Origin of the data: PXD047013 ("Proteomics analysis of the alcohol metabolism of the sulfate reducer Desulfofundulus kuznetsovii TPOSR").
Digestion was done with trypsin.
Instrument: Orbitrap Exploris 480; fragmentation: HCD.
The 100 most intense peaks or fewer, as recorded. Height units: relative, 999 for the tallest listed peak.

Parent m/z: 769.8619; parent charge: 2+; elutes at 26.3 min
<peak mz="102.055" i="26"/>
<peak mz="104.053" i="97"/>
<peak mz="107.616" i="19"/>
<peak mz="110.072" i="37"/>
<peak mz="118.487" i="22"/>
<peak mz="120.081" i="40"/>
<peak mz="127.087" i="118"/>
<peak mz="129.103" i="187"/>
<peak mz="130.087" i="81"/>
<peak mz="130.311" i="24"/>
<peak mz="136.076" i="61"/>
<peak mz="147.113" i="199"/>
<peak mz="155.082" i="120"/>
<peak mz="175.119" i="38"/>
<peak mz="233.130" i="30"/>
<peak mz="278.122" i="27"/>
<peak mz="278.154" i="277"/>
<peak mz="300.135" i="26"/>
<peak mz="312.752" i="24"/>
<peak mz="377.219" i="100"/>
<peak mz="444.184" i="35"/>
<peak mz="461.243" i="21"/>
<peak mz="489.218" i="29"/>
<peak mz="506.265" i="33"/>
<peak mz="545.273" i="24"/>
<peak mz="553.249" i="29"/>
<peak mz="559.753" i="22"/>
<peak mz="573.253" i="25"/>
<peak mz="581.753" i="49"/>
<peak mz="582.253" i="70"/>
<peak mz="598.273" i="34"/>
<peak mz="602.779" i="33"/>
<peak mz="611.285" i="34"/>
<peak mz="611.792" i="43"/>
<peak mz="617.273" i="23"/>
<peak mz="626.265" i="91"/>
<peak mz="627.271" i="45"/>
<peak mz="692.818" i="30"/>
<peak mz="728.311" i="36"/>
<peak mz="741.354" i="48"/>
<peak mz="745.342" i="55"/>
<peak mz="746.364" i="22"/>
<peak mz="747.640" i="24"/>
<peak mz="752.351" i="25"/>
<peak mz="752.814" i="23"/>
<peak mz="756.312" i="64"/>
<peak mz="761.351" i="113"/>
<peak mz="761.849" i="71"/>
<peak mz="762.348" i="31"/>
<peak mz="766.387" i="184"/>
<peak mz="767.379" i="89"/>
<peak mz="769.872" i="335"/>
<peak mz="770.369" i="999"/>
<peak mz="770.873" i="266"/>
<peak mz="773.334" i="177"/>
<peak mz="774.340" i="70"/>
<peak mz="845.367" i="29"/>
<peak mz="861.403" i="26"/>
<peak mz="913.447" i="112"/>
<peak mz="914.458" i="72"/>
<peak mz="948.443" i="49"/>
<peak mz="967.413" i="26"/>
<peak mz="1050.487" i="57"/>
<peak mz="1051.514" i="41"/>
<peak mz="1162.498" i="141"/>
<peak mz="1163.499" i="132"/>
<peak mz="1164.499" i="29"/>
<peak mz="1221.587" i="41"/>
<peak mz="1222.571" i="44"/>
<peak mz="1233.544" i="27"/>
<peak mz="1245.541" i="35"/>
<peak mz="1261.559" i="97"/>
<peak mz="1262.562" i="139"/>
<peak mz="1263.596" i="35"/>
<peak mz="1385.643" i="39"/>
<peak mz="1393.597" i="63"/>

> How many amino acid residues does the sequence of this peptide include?
A total of 13 residues.

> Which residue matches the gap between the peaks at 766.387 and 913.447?
The residue matching the gap of 147.060 is phenylalanine (F), residue mass 147.068.

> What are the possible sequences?
GPYGNHFPYEVMK (99%)

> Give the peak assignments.
102.055 [imm(E)]; 104.053 [imm(M)]; 110.072 [imm(H)]; 120.081 [imm(F)]; 127.087 [a2]; 129.103 [y1-H2O]; 130.087 [y1-NH3]; 136.076 [imm(Y)]; 147.113 [y1]; 155.082 [b2]; 278.154 [y2]; 300.135 [b3-H2O]; 377.219 [y3]; 489.218 [b5]; 506.265 [y4]; 581.753 [b10²⁺]; 582.253 [b10²⁺+i]; 598.273 [a6]; 602.779 [y10-NH3²⁺]; 611.285 [y10²⁺]; 611.792 [y10²⁺+i]; 626.265 [b6]; 627.271 [b6+i]; 692.818 [y11²⁺]; 741.354 [y12²⁺]; 745.342 [a7]; 756.312 [b7-NH3]; 761.351 [parent-NH3²⁺]; 761.849 [parent-NH3²⁺+i]; 762.348 [parent-NH3²⁺+2i]; 766.387 [y6]; 773.334 [b7]; 774.340 [b7+i]; 913.447 [y7]; 914.458 [y7+i]; 1162.498 [b10]; 1163.499 [b10+i]; 1164.499 [b10+2i]; 1221.587 [y10]; 1261.559 [b11]; 1262.562 [b11+i]

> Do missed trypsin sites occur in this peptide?
It has none.